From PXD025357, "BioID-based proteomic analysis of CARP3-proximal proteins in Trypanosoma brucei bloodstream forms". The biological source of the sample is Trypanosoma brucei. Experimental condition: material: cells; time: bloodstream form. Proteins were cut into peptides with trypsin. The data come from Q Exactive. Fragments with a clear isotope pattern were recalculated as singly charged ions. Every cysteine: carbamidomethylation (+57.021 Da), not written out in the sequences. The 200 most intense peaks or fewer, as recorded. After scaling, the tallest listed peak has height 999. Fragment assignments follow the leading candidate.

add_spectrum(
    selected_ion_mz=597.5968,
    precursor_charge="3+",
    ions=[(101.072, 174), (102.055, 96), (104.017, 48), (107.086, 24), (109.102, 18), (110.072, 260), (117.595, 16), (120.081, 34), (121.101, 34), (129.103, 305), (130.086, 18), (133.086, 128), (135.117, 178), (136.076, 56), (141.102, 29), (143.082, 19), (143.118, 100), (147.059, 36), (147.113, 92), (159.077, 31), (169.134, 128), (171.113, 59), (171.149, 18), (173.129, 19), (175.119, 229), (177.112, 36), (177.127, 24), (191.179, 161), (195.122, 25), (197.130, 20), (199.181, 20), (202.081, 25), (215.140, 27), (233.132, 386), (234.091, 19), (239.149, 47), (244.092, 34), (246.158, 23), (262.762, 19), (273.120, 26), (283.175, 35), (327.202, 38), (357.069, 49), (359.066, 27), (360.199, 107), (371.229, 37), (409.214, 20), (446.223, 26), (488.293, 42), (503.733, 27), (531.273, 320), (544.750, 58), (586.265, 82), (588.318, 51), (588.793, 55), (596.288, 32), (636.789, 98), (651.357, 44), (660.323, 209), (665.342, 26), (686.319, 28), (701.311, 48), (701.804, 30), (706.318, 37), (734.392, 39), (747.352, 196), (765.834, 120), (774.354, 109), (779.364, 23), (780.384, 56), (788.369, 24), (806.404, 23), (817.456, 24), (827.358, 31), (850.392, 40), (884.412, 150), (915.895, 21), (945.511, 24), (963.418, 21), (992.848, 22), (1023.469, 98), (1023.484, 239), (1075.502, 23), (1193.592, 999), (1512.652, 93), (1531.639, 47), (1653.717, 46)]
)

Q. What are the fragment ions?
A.
| m/z | ion |
|---|---|
| 175.119 | y1 +R |
| 246.158 | y2 +A |
| 660.323 | y6 |
| 747.352 | y7 +S |
| 884.412 | y8 +H |
| 586.265 | y11(2+) +SAE |
| 636.789 | y12(2+) +T |
| 701.311 | y13(2+) +E |
| 765.834 | y14(2+) +E |
| 1512.652 | y14-H2O |
| 197.130 | b2-CH4SO |
| 233.132 | a2 |
| 102.055 | E immonium |
| 110.072 | H immonium |
| 136.076 | Y immonium |

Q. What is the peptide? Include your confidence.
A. M[+15.9949]IEETSAEHSYGGHAR
Estimated confidence: 99%
Alternative assignments: nothing close

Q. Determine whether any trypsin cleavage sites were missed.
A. No missed sites.